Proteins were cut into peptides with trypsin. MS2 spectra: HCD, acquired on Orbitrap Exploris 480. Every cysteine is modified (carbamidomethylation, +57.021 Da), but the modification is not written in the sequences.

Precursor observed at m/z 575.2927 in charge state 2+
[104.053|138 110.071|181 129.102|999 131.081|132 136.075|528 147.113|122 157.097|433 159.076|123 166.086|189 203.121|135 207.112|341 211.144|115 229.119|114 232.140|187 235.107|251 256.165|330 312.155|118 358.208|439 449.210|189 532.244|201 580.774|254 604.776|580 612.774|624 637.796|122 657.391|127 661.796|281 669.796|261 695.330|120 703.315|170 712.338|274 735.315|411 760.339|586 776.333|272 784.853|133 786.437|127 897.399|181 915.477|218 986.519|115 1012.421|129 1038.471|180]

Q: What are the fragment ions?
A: {"147.113": "y1", "358.208": "y3", "657.391": "y6", "786.437": "y7", "915.477": "y8", "986.519": "y9", "235.107": "b2", "129.102": "y1-18", "207.112": "a2", "136.075": "imm. Y"}

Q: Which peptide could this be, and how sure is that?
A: YAEESVLPNK (near certain, 99%)
Likely co-fragmented peptide: GVVM(ox)NPVDHPMGGGEGR (3+, m/z 575.60): b2 157.097, y2 232.140, b3 256.165, y6 532.244, y8 760.339, y9 897.399, y10 1012.421